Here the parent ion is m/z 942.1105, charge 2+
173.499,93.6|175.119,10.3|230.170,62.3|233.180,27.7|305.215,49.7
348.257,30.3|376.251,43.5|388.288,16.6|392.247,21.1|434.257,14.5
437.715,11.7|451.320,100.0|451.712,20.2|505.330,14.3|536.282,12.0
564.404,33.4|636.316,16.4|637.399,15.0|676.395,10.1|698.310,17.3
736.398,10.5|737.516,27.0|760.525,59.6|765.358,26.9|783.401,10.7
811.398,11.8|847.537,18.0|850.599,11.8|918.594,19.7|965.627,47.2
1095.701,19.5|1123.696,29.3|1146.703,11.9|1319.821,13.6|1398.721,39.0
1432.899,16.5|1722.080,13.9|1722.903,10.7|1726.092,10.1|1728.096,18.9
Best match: [+304.2071]-K[+304.2071]LDGTPVIK[+304.2071], firm, 98%
Elemental formula: C68[13C]21H154N14[15N]6O22
Theoretical neutral mass: 1882.2073 Da
Share of listed intensity explained: 42%
Bond coverage: 6 of 8
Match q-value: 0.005
Observed mass: 1882.206 Da
Order not shown by the fragments: G4-T5, P6-V7
Peak assignments: 305.215 tag ion | 451.320 y1 | 564.404 y2 | 737.516 b1 | 760.525 y4 | 850.599 b2 | 918.594 y6 | 965.627 b3 | 1095.701 a5 | 1123.696 b5 | 1146.703 y8 | 1319.821 b7 | 1432.899 b8

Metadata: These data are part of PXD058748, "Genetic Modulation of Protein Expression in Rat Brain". Material from Rattus norvegicus was analysed. Sample details: material: whole brain. The proteins were cleaved with trypsin. Which instrument and fragmentation? Orbitrap Fusion and HCD.